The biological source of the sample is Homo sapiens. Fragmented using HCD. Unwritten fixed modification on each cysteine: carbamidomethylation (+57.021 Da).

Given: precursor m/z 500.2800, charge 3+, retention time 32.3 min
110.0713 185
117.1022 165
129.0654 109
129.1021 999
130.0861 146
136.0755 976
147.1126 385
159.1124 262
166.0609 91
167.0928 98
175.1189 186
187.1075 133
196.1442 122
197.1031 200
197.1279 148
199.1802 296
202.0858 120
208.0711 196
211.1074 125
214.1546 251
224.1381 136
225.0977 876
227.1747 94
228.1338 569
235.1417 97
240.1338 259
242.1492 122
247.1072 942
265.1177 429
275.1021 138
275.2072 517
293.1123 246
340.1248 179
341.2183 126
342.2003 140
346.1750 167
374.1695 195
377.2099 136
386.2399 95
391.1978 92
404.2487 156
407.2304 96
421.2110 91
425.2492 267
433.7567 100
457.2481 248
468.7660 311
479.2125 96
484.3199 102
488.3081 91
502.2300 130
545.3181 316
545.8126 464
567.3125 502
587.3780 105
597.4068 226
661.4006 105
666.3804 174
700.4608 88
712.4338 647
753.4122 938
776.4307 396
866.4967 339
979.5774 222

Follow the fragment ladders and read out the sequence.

The precursor has m/z 500.2800 and charge 3+, which gives a neutral mass of 1497.818 Da.

Reading from the C-terminal end, the y series starts at water plus a proton (19.018):
y1 147.1126: +128.0948 = K
y2 275.2072: +128.0946 = K
y3 404.2487: +129.0415 = E
y4 567.3125: +163.0638 = Y
y5 666.3804: +99.0679 = V
y6 753.4122: +87.0318 = S
y7 866.4967: +113.0845 = L/I
y8 979.5774: +113.0807 = L/I
Last y ion to whole peptide (MH+): 519.25 = a stretch that the mass alone does not identify

So far the sequence reads (519.25 Da)LLSVYEKK, with masses in place of the unread parts. Mass does not tell L from I, so L stands for either.

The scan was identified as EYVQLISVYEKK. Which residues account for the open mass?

EYVQ weighs 519.233, for the gap of 519.25.
Peptide mass: 1497.808 Da (calculated).

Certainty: 0.90
Fragment annotation:
ion	m/z
y1+	147.1126
y2+	275.2072
y3+	404.2487
y4+	567.3125
y5+	666.3804
y6+	753.4122
y6++	377.2099
y7+	866.4967
y7++	433.7567
y8+	979.5774
b2+	293.1123
y1-H2O+	129.1021
y1-NH3+	130.0861
y3-H2O+	386.2399
y9-H2O++	545.3181
y9-NH3++	545.8126
b2-H2O+	275.1021
b3-H2O+	374.1695
b4-H2O+	502.2300
a2+	265.1177
int(VQL)	341.2183
int(YVQ)	391.1978
int(SVYE)	479.2125
Imm-Y	136.0755